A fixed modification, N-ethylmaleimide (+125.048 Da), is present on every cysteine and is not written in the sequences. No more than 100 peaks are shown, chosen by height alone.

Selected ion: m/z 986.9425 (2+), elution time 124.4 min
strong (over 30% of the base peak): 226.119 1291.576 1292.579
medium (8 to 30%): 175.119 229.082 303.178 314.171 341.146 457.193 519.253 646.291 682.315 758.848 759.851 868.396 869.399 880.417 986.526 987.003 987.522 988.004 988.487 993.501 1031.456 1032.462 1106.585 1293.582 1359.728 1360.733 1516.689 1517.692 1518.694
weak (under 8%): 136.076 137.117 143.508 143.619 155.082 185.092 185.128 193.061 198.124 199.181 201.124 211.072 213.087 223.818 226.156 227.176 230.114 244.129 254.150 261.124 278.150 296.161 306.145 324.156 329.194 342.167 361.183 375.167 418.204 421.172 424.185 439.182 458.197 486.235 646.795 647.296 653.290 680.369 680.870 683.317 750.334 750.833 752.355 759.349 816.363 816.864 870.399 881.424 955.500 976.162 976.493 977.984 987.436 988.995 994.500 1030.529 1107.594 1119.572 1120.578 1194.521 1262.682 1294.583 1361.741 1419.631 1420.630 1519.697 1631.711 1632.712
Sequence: [Acetyl]-EGIDPQPYYWYTDQR
ID confidence: likely
Peak labels: imm Y 136.076, y1 175.119, DP-CO internal 185.092, PQ-CO internal 198.124, b2-H2O 211.072, DP internal 213.087, PQ internal 226.119, b2 229.082, PY internal 261.124, y2 303.178, a3 314.171, b3-H2O 324.156, DPQ internal 341.146, b3 342.167, y3 418.204, PYY internal 424.185, b4-H2O 439.182, b4 457.193, b4 M+1 458.197, PQPY internal 486.235, y4 519.253, y9²⁺ 646.291, y9²⁺ M+1 646.795, y9²⁺ M+2 647.296, y11-NH3²⁺ 750.334, y11-NH3²⁺ M+1 750.833, y11²⁺ 758.848, y11²⁺ M+1 759.349, y11²⁺ M+2 759.851, y12²⁺ 816.363, y12²⁺ M+1 816.864, y6 868.396, y6 M+1 869.399, y6 M+2 870.399, y7 1031.456, y7 M+1 1032.462, y8 1194.521, b10 1291.576, b10 M+1 1292.579, b10 M+2 1293.582, b10 M+3 1294.583, y10 1419.631, y10 M+1 1420.630, y11 1516.689, y11 M+1 1517.692, y11 M+2 1518.694, y11 M+3 1519.697, y12 1631.711, y12 M+1 1632.712

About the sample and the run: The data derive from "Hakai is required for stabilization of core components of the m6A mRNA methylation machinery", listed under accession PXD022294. Species of origin: Drosophila melanogaster. Sample conditions: strain: S2R+; material: cells; silac mix: Hakai knockdown (heavy) vs lacZ control knockdown (light), forward. The proteins were cleaved with trypsin. Acquired on Q Exactive Plus with HCD.